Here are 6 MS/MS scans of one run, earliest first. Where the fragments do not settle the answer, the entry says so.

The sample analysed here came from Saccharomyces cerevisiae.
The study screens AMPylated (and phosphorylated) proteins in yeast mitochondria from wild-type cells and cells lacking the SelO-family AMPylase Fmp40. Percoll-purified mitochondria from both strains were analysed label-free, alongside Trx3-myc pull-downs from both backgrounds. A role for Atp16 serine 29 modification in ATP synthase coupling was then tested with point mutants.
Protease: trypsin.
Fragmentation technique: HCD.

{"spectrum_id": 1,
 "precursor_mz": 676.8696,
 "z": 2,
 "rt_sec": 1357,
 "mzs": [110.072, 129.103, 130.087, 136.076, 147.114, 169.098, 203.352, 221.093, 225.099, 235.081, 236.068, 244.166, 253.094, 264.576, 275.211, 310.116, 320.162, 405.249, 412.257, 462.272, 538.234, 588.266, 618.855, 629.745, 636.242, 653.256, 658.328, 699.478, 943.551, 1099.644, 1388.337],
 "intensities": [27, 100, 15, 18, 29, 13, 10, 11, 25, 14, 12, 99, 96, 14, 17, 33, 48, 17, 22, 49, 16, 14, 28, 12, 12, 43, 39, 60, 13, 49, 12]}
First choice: DHGVEDPLTLKK selected as M+1 - 99%
Explained intensity: 58%
Bonds covered: 8 of 11
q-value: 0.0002
From protein: Small ribosomal subunit protein uS17m (MRPS17, Q03246)
Protein's organism: Saccharomyces cerevisiae
Stretches of unproven order: P7-L10
Peak assignments: y1 (147.11); y2 (275.21); y6 (699.48); y8 (943.55); y10 (1099.64); y11 2+ (618.86); b2 (253.09); b3 (310.12); b5 (538.23); b6 (653.26); y1-H2O (129.10); y1-NH3 (130.09); b2-H2O (235.08); a2 (225.10); H immonium (110.07)

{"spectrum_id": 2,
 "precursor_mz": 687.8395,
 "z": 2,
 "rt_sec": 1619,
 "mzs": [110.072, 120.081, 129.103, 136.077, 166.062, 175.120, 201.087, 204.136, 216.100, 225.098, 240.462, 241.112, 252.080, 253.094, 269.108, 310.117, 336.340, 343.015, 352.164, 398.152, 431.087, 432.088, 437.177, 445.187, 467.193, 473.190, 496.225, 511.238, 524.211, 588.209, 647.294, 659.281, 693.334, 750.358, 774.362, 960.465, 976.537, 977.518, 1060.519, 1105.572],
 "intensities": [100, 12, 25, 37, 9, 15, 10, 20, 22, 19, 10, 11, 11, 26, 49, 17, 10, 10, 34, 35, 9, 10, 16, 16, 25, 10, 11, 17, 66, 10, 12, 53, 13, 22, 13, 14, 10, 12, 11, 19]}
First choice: MHELIGNNNFGK selected as M+1 - 99%
Explained intensity: 39%
Bonds covered: 6 of 11
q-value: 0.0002
From protein: Large ribosomal subunit protein mL49 (IMG2, P25642)
Protein's organism: Saccharomyces cerevisiae
Stretches of unproven order: M1-H2, N7-F10, G11-K12
Peak assignments: y2 (204.14); y6 (693.33); y7 (750.36); y9 (976.54); y10 (1105.57); b2 (269.11); b3 (398.15); b4 (511.24); y1-H2O (129.10); a2 (241.11); H immonium (110.07); F immonium (120.08)

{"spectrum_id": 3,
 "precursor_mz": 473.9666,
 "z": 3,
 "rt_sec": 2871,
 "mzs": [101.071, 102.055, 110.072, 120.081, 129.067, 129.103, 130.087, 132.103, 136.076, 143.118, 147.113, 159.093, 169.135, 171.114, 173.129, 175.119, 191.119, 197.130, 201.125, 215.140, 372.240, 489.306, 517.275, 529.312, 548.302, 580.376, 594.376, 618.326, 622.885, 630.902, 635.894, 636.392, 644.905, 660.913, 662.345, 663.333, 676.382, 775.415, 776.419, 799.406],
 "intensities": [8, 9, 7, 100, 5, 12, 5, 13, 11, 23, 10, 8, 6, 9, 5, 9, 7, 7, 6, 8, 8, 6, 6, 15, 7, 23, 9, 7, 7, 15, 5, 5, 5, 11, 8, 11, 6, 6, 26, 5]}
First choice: VNRPIQLRPITL - 80%
Peak assignments: y1 (132.10); y11 2+ (660.91); b8 2+ (489.31); b10 2+ (594.38); b11 2+ (644.91); y2-H2O (215.14); b11-H2O 2+ (635.89); b11-NH3 2+ (636.39); Q immonium (101.07)

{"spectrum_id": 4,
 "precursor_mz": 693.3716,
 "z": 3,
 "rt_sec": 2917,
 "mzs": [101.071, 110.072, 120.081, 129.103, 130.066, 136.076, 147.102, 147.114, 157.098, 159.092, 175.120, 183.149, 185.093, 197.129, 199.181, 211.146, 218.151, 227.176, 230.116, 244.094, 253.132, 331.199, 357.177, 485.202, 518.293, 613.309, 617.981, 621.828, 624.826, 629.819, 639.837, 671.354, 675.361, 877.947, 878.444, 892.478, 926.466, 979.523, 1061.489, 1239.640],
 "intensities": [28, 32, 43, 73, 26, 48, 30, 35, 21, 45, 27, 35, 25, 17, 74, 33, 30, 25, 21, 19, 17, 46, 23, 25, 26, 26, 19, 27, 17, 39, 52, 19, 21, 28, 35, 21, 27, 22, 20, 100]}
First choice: LIPSANDKPYSSQELFLR - 90%
Explained intensity: 40%
Bonds covered: 5 of 17
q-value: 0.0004
From protein: Small ribosomal subunit protein uS2m (MRP4, P32902)
Protein's organism: Saccharomyces cerevisiae
Stretches of unproven order: S4-K8, P9-Y10, S11-L17
Peak assignments: y1 (175.12); y8 (979.52); y10 (1239.64); y15 2+ (877.95); y16 2+ (926.47); y16 3+ (617.98); b2 (227.18); y11-H2O 2+ (675.36); a2 (199.18); int(PSAND) (485.20); Q immonium (101.07); F immonium (120.08); Y immonium (136.08); y15 2+ 13C (878.44)

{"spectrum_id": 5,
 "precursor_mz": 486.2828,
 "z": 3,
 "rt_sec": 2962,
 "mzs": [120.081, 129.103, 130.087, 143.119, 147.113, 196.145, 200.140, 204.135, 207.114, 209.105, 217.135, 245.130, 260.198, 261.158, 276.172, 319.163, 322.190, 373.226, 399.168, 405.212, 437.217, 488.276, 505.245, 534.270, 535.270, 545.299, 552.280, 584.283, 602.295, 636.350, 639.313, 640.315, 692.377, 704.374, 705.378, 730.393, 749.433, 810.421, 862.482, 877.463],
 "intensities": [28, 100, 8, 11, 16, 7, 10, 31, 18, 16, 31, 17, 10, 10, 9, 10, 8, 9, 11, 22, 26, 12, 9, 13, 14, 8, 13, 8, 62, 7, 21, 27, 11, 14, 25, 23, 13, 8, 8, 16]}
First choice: QLLKPFKPWDGK - 99%
Explained intensity: 46%
Bonds covered: 7 of 11
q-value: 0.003
From protein: Aconitate hydratase, mitochondrial (ACO1, P19414)
Protein's organism: Saccharomyces cerevisiae
Stretches of unproven order: Q1-P5
Peak assignments: y1 (147.11); y2 (204.14); y3 (319.16); y4 (505.25); y5 (602.30); y6 (730.39); y7 (877.46); y1-H2O (129.10); y1-NH3 (130.09); y5-H2O (584.28); int(KPF) (373.23); int(PWD) (399.17); F immonium (120.08)

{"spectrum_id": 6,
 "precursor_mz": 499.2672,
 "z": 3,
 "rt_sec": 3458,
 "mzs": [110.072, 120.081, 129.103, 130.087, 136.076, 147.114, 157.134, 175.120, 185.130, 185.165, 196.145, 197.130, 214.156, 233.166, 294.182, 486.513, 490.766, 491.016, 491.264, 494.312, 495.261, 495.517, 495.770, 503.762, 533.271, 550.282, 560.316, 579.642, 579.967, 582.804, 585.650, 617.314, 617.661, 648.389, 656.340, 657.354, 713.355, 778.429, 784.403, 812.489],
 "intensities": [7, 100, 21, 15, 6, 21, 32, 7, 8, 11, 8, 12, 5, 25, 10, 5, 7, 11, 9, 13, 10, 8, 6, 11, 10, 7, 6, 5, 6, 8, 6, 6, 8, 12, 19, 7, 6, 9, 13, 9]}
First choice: ALFVTVDAPSLGQR with a sodium ion in place of a proton (+21.982 Da); the site is not settled - 30%
Peak assignments: y1 (175.12); y5 (560.32); y10 2+ (533.27); y11 2+ (582.80); y12 2+ (656.34); b2 (185.13); a2 (157.13); F immonium (120.08)